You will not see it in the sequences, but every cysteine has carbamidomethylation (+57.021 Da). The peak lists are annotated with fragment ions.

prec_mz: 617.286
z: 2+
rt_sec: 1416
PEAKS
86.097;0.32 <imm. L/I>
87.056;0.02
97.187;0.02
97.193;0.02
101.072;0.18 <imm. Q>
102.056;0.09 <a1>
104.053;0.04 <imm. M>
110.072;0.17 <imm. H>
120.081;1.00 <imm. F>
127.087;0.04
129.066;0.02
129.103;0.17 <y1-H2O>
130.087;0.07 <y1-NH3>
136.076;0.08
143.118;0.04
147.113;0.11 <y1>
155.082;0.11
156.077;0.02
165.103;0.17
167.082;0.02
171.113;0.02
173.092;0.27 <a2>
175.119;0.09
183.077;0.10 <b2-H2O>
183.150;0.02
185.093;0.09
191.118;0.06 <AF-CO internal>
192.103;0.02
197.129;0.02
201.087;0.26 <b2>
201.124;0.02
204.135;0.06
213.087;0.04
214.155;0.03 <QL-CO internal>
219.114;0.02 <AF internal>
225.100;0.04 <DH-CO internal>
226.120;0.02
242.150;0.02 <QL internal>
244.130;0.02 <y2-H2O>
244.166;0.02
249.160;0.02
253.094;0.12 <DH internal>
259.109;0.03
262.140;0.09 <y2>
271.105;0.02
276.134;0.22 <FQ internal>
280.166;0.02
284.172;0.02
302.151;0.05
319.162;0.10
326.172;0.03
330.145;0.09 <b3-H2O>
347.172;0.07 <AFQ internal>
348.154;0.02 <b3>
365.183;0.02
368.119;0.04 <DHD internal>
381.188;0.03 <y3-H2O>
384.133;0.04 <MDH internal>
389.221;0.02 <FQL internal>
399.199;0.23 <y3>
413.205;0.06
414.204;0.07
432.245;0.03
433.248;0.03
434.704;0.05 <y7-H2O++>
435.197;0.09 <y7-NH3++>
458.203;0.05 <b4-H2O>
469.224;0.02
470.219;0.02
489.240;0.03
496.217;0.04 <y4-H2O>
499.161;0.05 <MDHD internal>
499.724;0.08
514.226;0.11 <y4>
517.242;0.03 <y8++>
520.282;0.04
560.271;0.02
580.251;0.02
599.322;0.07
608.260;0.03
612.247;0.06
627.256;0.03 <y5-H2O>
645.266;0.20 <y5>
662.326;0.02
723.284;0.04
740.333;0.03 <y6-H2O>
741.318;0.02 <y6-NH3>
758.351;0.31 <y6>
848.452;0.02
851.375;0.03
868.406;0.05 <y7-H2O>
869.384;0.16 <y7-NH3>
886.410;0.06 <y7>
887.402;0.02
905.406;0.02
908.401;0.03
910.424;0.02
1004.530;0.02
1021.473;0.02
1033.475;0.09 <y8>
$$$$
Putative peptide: EAFQLMDHDK 0.99
Formula: C53H80N14O18S
Share of listed intensity explained: 71%
Bond coverage: 8 of 9
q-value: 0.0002
Neutral mass: 1232.557 Da

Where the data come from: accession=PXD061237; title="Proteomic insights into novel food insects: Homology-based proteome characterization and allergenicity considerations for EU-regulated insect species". Six edible insect species were profiled by nanoflow LC-MS/MS to build homology-based protein databases and detect allergens. The design compares species rather than treatments. Dried whole insects milled to powder; heterogeneous phase digestion with trypsin after TCEP reduction and IAA alkylation; nano-HPLC C18 (short 12 min or long 92 min gradient), Q Exactive DDA top 10. Digestion was done with trypsin. Run on Q Exactive HF.